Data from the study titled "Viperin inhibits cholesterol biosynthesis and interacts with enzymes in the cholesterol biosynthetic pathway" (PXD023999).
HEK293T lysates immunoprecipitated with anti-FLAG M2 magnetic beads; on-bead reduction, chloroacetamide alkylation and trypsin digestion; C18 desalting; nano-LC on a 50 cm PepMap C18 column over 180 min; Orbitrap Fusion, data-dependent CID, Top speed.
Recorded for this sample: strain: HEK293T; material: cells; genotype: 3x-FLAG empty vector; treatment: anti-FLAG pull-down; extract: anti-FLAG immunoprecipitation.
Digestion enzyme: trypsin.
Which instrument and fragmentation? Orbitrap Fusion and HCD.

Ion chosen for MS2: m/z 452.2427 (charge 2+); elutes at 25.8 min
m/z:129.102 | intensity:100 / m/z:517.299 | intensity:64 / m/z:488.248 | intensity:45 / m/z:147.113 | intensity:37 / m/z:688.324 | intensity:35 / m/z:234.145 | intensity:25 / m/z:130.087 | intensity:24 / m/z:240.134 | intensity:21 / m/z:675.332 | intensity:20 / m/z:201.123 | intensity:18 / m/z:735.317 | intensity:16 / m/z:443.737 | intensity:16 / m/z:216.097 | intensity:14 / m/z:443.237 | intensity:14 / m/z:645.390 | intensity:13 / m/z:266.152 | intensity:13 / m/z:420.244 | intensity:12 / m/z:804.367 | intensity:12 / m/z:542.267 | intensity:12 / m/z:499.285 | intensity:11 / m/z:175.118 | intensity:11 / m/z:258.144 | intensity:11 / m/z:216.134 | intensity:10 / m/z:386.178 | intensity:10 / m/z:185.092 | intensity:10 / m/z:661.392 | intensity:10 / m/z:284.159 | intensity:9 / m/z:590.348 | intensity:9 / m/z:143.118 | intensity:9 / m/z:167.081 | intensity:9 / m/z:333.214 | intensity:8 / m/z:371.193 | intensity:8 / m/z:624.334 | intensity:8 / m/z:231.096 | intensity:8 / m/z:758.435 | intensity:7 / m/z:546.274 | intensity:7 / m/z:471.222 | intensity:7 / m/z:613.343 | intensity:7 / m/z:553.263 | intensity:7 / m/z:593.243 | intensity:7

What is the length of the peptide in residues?
The peptide has 8 residues.

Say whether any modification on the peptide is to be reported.
No modification to report.

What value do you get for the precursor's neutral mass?
Neutral mass: 902.471 Da; formula: (m/z − 1.00728) × 2.

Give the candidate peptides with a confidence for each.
{"EEKPSVSK": "99%"}

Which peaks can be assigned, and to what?
129.10 (y1-H2O), 130.09 (y1-NH3), 147.11 (y1), 216.13 (y2-H2O), 231.10 (a2), 234.15 (y2), 266.15 (PSV-H2O internal), 284.16 (PSV internal), 333.21 (y3), 371.19 (PSVS internal), 420.24 (y4), 443.24 (p-H2O²⁺), 499.29 (y5-H2O), 517.30 (y5), 553.26 (b5-H2O), 645.39 (y6)

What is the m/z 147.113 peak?
The signal at m/z 147.113 corresponds to y1, namely the last residue (K), charge 1+.

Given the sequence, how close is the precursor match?
Expected m/z 452.2427; deviation -0.1 ppm.

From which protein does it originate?
Band 4.1-like protein 2 (EPB41L2, O43491), residues 145 to 152.